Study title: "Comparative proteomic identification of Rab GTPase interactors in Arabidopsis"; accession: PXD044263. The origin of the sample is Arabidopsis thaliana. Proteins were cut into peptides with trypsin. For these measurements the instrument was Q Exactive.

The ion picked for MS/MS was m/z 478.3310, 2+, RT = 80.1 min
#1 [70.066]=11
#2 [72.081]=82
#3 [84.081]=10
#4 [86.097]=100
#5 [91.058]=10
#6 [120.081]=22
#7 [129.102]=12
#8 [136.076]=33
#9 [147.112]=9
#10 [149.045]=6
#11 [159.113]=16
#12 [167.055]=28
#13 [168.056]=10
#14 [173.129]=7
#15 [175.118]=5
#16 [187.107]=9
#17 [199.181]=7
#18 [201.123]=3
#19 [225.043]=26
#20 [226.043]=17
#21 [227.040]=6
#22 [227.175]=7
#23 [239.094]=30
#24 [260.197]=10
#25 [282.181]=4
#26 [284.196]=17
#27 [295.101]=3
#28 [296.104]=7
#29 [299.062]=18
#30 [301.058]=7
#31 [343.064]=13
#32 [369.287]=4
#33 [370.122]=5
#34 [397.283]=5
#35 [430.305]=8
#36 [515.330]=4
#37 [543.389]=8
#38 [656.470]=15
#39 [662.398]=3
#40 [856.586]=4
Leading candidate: VSILLGLLK
Estimated probability: 0.99
Runners-up: nothing close
Theoretical neutral mass: 954.6478 Da
Intensity explained: 55%
Measured neutral mass: 954.647 Da
Order not fixed by the main ion series: G6-L7
Fragment assignments:
y1 147.11
y2 260.20
y4 430.31
y5 543.39
y6 656.47
y8 856.59
b2 187.11
y1-H2O 129.10
b3-H2O 282.18
a2 159.11
internal-SI-CO 173.13
internal-IL-CO 199.18
internal-SI 201.12
internal-IL 227.18
internal-LLG 284.20
internal-ILLG 397.28
imm V 72.08
imm K-NH3 84.08
imm L/I 86.10